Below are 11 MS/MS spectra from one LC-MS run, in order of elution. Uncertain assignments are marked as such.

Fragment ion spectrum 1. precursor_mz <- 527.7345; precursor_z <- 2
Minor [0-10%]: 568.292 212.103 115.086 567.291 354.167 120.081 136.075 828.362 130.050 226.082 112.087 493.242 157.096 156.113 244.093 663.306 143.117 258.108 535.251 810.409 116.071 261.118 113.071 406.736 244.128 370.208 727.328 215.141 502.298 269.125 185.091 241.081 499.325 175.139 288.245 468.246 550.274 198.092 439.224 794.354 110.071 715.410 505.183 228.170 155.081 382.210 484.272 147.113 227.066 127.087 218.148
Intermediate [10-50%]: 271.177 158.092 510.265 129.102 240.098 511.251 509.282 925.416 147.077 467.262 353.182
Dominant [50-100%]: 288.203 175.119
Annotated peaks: 147.077 is y1, 120.081 is imm. F, 130.050 is y1-NH3, 244.093 is y2-NH3, 663.306 is b6, 535.251 is b5, 261.118 is y2, 244.128 is b2, 794.354 is b7
Possible peptides:
  KDSGFQMNQ | moderate

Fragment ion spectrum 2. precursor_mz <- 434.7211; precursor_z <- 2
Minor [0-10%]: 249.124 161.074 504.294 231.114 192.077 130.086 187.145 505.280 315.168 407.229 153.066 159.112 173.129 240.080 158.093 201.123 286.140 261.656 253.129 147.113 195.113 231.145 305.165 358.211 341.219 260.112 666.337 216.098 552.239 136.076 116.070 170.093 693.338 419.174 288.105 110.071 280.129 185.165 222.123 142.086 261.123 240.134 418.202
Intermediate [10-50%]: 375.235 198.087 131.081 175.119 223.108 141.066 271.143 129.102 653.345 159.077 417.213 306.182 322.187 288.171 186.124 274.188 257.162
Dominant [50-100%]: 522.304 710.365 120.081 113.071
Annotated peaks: 522.304 is y4, 710.365 is y6, 120.081 is imm. F, 375.235 is y3, 198.087 is b3-H2O, 131.081 is a2, 175.119 is y1, 141.066 is b2-H2O, 653.345 is y5, 159.077 is b2, 274.188 is y2, 257.162 is y2-NH3, 249.124 is int. FT, 504.294 is y4-H2O, 231.114 is int. FT-H2O, 505.280 is y4-NH3, 173.129 is int. TV-CO, 158.093 is y1-NH3, 201.123 is int. TV, 261.656 is y4^2+, 358.211 is y3-NH3, 216.098 is b3, 693.338 is y6-NH3
Possible peptides:
  GTGMFTVR | very strong
Calculated mass: 867.4273 Da | Bonds covered: 6 of 7 | Protein: Uromodulin (UMOD, P07911) | Location: 452-459 | Taxon: Homo sapiens | Order taken from the database: G1-T2

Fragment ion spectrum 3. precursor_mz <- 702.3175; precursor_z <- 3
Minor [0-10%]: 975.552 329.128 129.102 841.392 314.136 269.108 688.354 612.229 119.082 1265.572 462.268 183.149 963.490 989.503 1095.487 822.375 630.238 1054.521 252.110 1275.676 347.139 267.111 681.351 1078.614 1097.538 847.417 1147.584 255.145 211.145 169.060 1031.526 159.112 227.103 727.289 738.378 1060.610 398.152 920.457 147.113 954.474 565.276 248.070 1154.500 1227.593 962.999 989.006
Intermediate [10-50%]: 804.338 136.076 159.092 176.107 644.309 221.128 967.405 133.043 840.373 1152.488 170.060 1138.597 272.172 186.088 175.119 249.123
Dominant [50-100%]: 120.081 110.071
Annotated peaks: 804.338 is y7, 136.076 is imm. Y, 644.309 is y6, 967.405 is y8, 133.043 is imm. C(cam), 840.373 is b9, 1152.488 is y10, 272.172 is y2, 175.119 is y1, 314.136 is int. SPE, 612.229 is b7-H2O, 1265.572 is y11, 822.375 is b9-H2O, 630.238 is b7, 255.145 is y2-NH3, 727.289 is b8
Possible peptides:
  N[Deamidated]GGSPESPIIGQYC[Carbamidomethyl]GNSNPR | strong
Calculated mass: 2103.9280 Da | Bonds covered: 9 of 19 | Protein: Cubilin (CUBN, O60494) | Location: 2751-2770 | Taxon: Homo sapiens | Order taken from the database: N1-S7, G11-Q12, G15-N18

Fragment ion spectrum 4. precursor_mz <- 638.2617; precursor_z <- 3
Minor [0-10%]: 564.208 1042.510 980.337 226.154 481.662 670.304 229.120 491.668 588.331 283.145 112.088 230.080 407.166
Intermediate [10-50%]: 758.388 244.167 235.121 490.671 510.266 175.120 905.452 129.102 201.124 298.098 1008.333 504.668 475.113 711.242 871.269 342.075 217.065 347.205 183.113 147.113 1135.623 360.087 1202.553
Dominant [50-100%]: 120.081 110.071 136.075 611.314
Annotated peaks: 120.081 is imm. F, 110.071 is imm. H, 136.075 is imm. Y, 611.314 is y5, 758.388 is y6, 510.266 is y4, 175.120 is y1, 905.452 is y7, 298.098 is int. HC[Carbamidomethyl], 1008.333 is b8, 504.668 is b8^2+, 475.113 is b4, 711.242 is b6, 871.269 is b7, 342.075 is b3-H2O, 217.065 is a2, 347.205 is y3, 360.087 is b3, 1202.553 is y9, 1042.510 is y8, 980.337 is a8, 670.304 is y10^2+, 112.088 is imm. R-NH3
Possible peptides:
  C[Pyro-carbamidomethyl]TDDVHC[Carbamidomethyl]HFFTYATR | moderate

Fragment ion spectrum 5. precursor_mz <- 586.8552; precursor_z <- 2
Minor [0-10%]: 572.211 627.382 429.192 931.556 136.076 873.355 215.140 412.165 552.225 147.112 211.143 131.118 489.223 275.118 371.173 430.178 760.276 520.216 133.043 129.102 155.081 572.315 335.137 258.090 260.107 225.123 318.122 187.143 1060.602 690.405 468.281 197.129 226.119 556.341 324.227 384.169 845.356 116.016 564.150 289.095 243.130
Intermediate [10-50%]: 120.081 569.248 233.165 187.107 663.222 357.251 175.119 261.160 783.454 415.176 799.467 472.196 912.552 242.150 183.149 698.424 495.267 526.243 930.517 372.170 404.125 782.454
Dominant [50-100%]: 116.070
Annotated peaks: 120.081 is imm. F, 233.165 is a2, 357.251 is y3, 261.160 is b2, 799.467 is y8, 912.552 is y9, 698.424 is y7, 627.382 is y6, 147.112 is y1, 129.102 is y1-H2O, 468.281 is y4-NH3, 556.341 is y5
Possible peptides:
  LFLTAAAQPLK | very strong
Calculated mass: 1171.6965 Da | Bonds covered: 7 of 10 | Protein: Triokinase/FMN cyclase (TKFC, Q3LXA3) | Location: 453-463 | Taxon: Homo sapiens | Order taken from the database: L1-F2, A7-Q8, P9-L10

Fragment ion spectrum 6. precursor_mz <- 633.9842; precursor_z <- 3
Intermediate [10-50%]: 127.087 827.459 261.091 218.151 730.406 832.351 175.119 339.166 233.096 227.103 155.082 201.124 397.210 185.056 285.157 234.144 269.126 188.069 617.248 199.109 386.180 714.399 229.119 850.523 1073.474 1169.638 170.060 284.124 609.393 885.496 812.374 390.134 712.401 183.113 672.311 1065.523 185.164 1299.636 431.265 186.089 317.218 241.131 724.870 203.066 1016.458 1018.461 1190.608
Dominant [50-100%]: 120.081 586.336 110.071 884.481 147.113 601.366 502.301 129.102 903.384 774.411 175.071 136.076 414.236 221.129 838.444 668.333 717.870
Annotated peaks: 120.081 is imm. F, 110.071 is imm. H, 884.481 is y9, 147.113 is y1, 601.366 is y6, 502.301 is y5, 129.102 is y1-H2O, 903.384 is b8, 414.236 is y8^2+, 827.459 is y8, 218.151 is y2, 730.406 is y7, 832.351 is b7, 201.124 is y2-NH3, 397.210 is int. LGPE, 285.157 is int. VAN, 269.126 is b3-H2O, 188.069 is b2, 386.180 is int. TFH, 1073.474 is b10, 284.124 is int. GPE, 712.401 is y7-H2O, 672.311 is b6, 431.265 is y4, 317.218 is y3, 1016.458 is b9
Possible peptides:
  [Carbamyl]-GSVTFHC[Carbamidomethyl]ALGPEVANVAK | strong
Calculated mass: 1898.9309 Da | Bonds covered: 13 of 17 | Protein: Polymeric immunoglobulin receptor (PIGR, P01833) | Location: 251-268 | Taxon: Homo sapiens | Order taken from the database: G1-S2, V3-H6

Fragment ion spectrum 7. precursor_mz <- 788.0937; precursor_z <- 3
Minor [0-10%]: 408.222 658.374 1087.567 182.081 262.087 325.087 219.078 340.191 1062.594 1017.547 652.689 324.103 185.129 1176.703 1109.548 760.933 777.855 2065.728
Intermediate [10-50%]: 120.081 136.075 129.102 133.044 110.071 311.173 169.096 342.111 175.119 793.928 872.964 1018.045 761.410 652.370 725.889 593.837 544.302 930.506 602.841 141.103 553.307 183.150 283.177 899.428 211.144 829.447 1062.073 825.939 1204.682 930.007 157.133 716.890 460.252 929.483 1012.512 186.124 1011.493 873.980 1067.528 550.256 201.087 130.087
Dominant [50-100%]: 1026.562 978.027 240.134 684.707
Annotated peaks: 1026.562 is y18^2+, 978.027 is y17^2+, 240.134 is b3, 136.075 is imm. Y, 133.044 is imm. C(cam), 311.173 is b4, 169.096 is b2, 175.119 is y1, 793.928 is y13^2+, 872.964 is y15^2+, 1018.045 is y18-NH3^2+, 141.103 is a2, 283.177 is a4, 829.447 is y14^2+, 1062.073 is y19^2+, 408.222 is b5, 658.374 is y5, 1017.547 is y18-H2O^2+
Possible peptides:
  PAAAPPLSAPNYPTISRPLIC[Carbamidomethyl]R | strong
Calculated mass: 2361.2627 Da | Bonds covered: 9 of 21 | Protein: Fibulin-5 (FBLN5, Q9UBX5) | Location: 93-114 | Taxon: Homo sapiens | Order taken from the database: P1-A2, P6-L7, P10-R17, P18-C21

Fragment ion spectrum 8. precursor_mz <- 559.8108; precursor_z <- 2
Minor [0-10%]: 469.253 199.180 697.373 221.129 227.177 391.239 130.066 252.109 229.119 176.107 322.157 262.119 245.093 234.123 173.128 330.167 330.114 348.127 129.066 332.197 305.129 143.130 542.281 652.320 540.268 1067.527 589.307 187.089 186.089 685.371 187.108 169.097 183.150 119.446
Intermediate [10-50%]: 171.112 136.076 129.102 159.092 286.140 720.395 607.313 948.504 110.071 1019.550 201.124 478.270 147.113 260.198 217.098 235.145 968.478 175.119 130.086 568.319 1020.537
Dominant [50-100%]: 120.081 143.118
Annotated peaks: 143.118 is a2, 171.112 is b2, 129.102 is y1-H2O, 286.140 is b3, 720.395 is y6, 607.313 is y5, 948.504 is y8, 1019.550 is y9, 478.270 is y4, 147.113 is y1, 260.198 is y2, 130.086 is y1-NH3, 391.239 is y3, 330.167 is int. IES, 589.307 is y5-H2O
Possible peptides:
  VADLIESMLK | very strong
Calculated mass: 1117.6053 Da | Bonds covered: 9 of 9 | Protein: L-lactate dehydrogenase B chain (LDHB, P07195) | Location: 257-266 | Taxon: Homo sapiens | Order taken from the database: none

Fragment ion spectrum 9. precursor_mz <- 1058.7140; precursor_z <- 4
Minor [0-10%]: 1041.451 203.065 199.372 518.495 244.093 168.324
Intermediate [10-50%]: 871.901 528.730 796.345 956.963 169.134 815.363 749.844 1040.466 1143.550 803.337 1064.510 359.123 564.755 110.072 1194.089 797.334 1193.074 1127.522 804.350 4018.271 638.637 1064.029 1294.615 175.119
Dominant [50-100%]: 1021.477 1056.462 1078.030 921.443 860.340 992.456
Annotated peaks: 1021.477 is b18^2+, 1056.462 is y9, 1078.030 is b19^2+, 921.443 is b16^2+, 860.340 is y7, 871.901 is b15^2+, 528.730 is y9^2+, 796.345 is y7-CH4SO, 956.963 is b17^2+, 815.363 is b14^2+, 749.844 is b13^2+, 1143.550 is b20^2+, 803.337 is b7, 359.123 is int. DQD, 564.755 is b10-H2O^2+, 110.072 is imm. H, 1193.074 is b21^2+, 175.119 is y1, 203.065 is int. SD, 244.093 is int. DQ
Possible peptides:
  TRVSEDN[Deamidated]ITESQHMLVAEIMVSDQDDC[Carbamidomethyl]APVGC[Carbamidomethyl]SM[Oxidation]YAR | weak
  TRVSEDNITESQ[Deamidated]HMLVAEIMVSDQDDC[Carbamidomethyl]APVGC[Carbamidomethyl]SM[Oxidation]YAR | very weak

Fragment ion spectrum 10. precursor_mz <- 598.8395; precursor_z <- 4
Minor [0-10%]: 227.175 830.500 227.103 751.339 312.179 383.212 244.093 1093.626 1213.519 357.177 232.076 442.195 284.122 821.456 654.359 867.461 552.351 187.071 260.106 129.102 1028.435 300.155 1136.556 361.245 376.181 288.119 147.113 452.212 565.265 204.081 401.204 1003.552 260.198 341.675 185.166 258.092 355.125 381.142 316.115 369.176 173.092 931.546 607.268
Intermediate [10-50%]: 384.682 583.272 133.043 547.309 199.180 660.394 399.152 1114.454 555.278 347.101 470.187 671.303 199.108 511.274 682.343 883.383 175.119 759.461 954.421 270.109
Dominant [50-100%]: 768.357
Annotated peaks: 547.309 is y5, 199.180 is a2, 660.394 is y6, 759.461 is y7, 227.175 is b2, 830.500 is y8, 1093.626 is b10, 129.102 is y1-H2O, 361.245 is y3, 147.113 is y1, 260.198 is y2, 931.546 is y9
Possible peptides:
  IIEGEPNLKVPGN[Deamidated]VTAVLGETLK | moderate
  IIEGEPN[Deamidated]LKVPGNVTAVLGETLK | very weak
Protein: Polymeric immunoglobulin receptor (PIGR, P01833) | Location: 457-479 | Taxon: Homo sapiens

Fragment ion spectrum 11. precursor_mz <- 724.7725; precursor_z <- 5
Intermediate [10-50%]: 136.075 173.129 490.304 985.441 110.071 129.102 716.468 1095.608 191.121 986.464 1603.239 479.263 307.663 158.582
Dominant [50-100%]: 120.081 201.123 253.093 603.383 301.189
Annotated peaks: 120.081 is imm. F, 201.123 is int. SL, 253.093 is b2, 603.383 is y5, 173.129 is int. SL-CO, 490.304 is y4, 110.071 is imm. H, 716.468 is y6, 479.263 is b4
Possible peptides:
  DHILLFNDAHFLMASLGAHDPQTTQELLTTLR as its M+1 isotope | weak

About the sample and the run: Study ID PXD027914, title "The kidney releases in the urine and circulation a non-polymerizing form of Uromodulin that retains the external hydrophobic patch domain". Derived from Homo sapiens. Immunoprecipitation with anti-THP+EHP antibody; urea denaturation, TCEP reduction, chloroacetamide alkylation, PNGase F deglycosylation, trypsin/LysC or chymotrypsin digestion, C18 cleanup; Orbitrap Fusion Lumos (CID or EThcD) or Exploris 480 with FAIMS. Conditions of this sample: material: urine; method: Orbitrap Exploris 480, FAIMS 3 compensation voltages, 180 min gradient. Proteins were digested with trypsin. Acquired with HCD fragmentation.